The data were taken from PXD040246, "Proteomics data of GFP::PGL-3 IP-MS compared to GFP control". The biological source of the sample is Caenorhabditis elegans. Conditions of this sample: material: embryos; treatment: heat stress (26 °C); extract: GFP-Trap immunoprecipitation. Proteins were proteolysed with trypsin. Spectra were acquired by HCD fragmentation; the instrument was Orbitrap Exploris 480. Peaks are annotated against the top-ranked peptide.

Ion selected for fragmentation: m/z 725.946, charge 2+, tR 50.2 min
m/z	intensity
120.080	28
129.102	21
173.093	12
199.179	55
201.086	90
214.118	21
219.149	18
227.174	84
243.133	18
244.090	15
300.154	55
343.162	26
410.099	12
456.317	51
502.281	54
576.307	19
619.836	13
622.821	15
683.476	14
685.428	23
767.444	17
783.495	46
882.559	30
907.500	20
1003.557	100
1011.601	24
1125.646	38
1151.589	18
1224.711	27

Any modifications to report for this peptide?
No modifications to list.

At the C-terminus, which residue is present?
K (lysine).

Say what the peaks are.
y4 456.317; y7 783.495; y8 882.559; y9 1011.601; y10 1125.646; y11 1224.711; b2 227.174; y1-H2O 129.102; a2 199.179; int(VNE) 343.162

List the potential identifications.
ILVNEVVVEPVIK (99%)

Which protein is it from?
Histone acetyltransferase (mys-2, A0A131MAV3), residues 109 to 121.